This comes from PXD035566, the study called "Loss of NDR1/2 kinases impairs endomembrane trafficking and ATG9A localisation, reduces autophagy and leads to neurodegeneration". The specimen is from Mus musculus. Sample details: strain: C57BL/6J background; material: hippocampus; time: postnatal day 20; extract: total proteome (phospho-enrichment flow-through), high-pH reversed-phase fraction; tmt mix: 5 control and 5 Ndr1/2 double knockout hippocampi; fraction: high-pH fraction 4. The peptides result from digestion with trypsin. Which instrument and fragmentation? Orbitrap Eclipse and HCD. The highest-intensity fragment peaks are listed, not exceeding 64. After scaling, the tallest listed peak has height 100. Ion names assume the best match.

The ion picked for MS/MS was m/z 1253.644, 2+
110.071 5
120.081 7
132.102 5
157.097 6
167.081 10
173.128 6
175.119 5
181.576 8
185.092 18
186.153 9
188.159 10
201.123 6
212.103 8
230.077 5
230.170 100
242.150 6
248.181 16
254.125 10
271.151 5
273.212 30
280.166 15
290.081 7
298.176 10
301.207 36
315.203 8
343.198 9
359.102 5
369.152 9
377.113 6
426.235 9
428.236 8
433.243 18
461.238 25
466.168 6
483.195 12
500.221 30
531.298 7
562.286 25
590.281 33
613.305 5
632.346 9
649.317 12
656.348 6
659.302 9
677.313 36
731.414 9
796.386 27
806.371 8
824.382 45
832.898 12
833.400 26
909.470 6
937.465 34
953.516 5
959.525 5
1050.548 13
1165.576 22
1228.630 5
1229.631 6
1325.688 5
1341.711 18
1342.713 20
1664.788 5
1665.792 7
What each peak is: 120.081 Imm-F, 132.102 y1, 157.097 int(PS-CO), 167.081 int(PS-H2O), 173.128 int(SL-CO), 185.092 int(PS), 201.123 int(SL), 230.077 int(DN), 230.170 cleaved tag, 242.150 int(LQ), 271.151 int(NR), 273.212 a1, 280.166 int(PSL-H2O), 290.081 int(C[Carbamidomethyl]E), 298.176 int(PSL), 301.207 b1, 343.198 y3-H2O, 359.102 int(C[Carbamidomethyl]ES-H2O), 377.113 int(C[Carbamidomethyl]ES), 426.235 int(PSLQ), 433.243 a2, 461.238 b2, 500.221 int(DNRN), 562.286 a3, 590.281 b3, 649.317 a4, 659.302 b4-H2O, 677.313 b4, 796.386 a5, 806.371 b5-H2O, 824.382 b5, 832.898 b12 2+, 909.470 a6, 937.465 b6, 1050.548 b7, 1165.576 b8, 1341.711 y12, 1342.713 y12 iso1, 1664.788 b12, 1665.792 b12 iso1
ID: [TMT6plex]-AC[Carbamidomethyl]ESFLLDNRNDLAPSLQTL
Match confidence: 0.99
Formula: C105[13C]4H177N28[15N]O36S; Species: Mus musculus; Residues whose order the peaks leave open: N9-D12, L13-T19